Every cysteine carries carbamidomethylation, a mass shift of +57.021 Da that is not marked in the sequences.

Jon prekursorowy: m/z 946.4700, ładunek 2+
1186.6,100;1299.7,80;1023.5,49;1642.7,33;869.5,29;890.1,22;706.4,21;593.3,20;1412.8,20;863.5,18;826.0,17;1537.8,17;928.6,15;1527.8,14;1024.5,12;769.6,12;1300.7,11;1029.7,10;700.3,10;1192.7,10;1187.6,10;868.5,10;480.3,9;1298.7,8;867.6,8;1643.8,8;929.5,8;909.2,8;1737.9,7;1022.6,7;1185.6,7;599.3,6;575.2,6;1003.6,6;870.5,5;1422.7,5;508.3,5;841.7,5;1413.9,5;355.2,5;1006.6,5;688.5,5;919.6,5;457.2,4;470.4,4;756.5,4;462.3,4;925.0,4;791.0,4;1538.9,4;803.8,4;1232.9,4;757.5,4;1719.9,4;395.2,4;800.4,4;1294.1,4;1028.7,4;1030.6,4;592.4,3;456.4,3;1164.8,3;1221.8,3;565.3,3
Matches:
1. IK[Label:13C(6)15N(2)]DDILYCYTEDSIK[Label:13C(6)15N(2)] (near certain, 99%)
Theoretical neutral mass: 1890.9256 Da
Explained intensity: 78%
Bond coverage: 13 of 14
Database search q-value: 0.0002
Taxon: Staphylococcus aureus
Order not shown by the fragments: S13-I14
Peaks accounted for:
m/z 355.2: y_3
m/z 462.3: b_4-H2O
m/z 470.4: y_4
m/z 480.3: b_4
m/z 565.3: a_5
m/z 575.2: b_5-H2O
m/z 593.3: b_5
m/z 599.3: y_5
m/z 688.5: b_6-H2O
m/z 700.3: y_6
m/z 706.4: b_6
m/z 769.6: b_12^2
m/z 863.5: y_7
m/z 869.5: b_7
m/z 870.5: b_7 M+1
m/z 890.1: y_14^2
m/z 1023.5: y_8
m/z 1024.5: y_8 M+1
m/z 1029.7: b_8
m/z 1030.6: b_8 M+1
m/z 1186.6: y_9
m/z 1187.6: y_9 M+1
m/z 1192.7: b_9
m/z 1299.7: y_10
m/z 1300.7: y_10 M+1
m/z 1412.8: y_11
m/z 1413.9: y_11 M+1
m/z 1422.7: b_11
m/z 1527.8: y_12
m/z 1537.8: b_12
m/z 1538.9: b_12 M+1
m/z 1642.7: y_13
m/z 1643.8: y_13 M+1
m/z 1719.9: b_14-H2O
m/z 1737.9: b_14

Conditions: The sample originates from Staphylococcus aureus subsp. aureus str. Newman. The sample: strain: Newman; material: cells; medium: chemically defined medium without methionine; treatment: methionine addition after methionine deprivation; dose: 10 mM methionine. Proteolytic enzyme: trypsin. Fragment tolerance: 0.5 m/z.